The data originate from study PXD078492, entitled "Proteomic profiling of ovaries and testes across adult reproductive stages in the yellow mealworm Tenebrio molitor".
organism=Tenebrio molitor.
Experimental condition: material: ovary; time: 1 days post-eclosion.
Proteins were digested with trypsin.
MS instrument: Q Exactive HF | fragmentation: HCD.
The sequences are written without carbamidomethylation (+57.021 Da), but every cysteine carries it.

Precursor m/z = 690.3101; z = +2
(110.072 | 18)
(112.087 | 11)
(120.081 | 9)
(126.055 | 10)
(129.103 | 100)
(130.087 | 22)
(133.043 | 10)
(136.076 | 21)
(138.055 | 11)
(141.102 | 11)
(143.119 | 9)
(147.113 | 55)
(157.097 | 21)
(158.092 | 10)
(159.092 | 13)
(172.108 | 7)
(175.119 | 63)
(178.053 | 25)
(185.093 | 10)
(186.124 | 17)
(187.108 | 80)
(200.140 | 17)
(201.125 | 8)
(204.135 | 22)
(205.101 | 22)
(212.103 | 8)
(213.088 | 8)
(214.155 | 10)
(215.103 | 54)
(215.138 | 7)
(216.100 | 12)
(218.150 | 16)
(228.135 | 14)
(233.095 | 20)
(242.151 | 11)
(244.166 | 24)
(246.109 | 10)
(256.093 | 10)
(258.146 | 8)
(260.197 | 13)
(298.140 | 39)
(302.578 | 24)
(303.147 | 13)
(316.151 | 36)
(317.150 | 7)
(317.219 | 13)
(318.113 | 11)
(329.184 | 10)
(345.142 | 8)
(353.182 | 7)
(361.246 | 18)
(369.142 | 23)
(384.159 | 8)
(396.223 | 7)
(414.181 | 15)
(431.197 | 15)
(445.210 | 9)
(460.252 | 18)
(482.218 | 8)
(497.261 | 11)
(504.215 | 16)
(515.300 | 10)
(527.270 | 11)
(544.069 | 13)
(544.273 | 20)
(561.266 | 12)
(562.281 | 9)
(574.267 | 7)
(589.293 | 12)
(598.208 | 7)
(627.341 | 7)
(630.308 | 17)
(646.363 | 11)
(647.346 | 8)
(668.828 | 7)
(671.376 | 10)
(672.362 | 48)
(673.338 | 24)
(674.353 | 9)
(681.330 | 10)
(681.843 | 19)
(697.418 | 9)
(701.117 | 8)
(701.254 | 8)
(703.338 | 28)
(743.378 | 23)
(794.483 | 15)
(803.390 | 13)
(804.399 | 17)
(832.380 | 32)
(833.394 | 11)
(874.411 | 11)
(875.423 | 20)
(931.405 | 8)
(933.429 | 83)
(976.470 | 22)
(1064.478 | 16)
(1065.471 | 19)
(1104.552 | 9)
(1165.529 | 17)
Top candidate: DVTMTENENQAK
Estimated confidence: 99%
Precursor mass error: +1.6 ppm
Intensity explained: 36%
Fragment annotation:
- y1, 147.11
- y2, 218.15
- y4, 460.25
- y5, 589.29
- y6, 703.34
- y7, 832.38
- y8, 933.43
- y9, 1064.48
- y10, 1165.53
- b2, 215.10
- b3, 316.15
- y1-18, 129.10
- y1-17, 130.09
- y2-18, 200.14
- y2-17, 201.13
- y3-17, 329.18
- b3-18, 298.14
- a2, 187.11
- int(TEN), 345.14